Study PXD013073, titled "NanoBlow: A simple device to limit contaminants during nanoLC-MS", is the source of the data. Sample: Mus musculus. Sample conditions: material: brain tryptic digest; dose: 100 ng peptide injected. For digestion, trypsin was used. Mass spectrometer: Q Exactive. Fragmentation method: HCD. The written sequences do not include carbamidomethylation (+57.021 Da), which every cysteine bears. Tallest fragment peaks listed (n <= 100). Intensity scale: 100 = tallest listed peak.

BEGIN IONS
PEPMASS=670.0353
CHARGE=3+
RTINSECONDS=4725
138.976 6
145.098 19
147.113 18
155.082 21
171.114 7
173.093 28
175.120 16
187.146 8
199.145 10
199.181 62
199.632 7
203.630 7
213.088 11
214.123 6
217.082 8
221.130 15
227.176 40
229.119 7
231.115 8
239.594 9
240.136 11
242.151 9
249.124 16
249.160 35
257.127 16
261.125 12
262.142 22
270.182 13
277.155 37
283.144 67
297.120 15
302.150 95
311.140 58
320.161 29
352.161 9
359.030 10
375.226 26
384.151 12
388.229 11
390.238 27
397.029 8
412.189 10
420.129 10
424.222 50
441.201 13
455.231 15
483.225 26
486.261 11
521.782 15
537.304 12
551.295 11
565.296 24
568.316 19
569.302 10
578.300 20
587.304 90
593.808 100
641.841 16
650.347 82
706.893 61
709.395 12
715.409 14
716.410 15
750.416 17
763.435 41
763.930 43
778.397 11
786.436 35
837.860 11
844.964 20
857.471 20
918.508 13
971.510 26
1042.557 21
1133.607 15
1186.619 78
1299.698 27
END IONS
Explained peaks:
- y1, 147.113
- y2, 262.142
- y3, 375.226
- y5, 587.304
- y6, 715.409
- y7, 786.436
- y8, 857.471
- y9, 971.510
- y9^2+, 486.261
- y10, 1042.557
- y10^2+, 521.782
- y11^2+, 565.296
- y12, 1186.619
- y12^2+, 593.808
- y13, 1299.698
- y13^2+, 650.347
- y14^2+, 706.893
- y15^2+, 763.435
- y16^2+, 844.964
- y17^2+, 918.508
- b2, 173.093
- b3, 320.161
- b4, 483.225
- b6, 709.395
- y5-H2O, 569.302
- y13-NH3^2+, 641.841
- b2-H2O, 155.082
- b3-H2O, 302.150
- b5-H2O, 578.300
- b11-H2O, 1133.607
- a2, 145.098
- a4, 455.231
- internal IG, 171.114
- internal LL-CO, 199.181
- internal PD, 213.088
- internal TF-CO, 221.130
- internal LL, 227.176
- internal DL, 229.119
- internal TF-H2O, 231.115
- internal TF, 249.124
- internal YL-CO, 249.160
- internal ANA, 257.127
- internal YL, 277.155
- internal FY-CO, 283.144
- internal FY, 311.140
- internal YLL, 390.238
- internal TFY, 412.189
- internal FYL, 424.222
- internal PDLD, 441.201
Ranked matches:
  ATFYLLIGSANAAKPDLDK, probability 0.99
Modified residues: none
Monoisotopic mass: 2007.0677 Da
Precursor mass error: +8.1 ppm
Intensity explained: 82%
Bond coverage: 16 of 18
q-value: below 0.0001
Residues the ladder does not order: A1-T2, P15-D16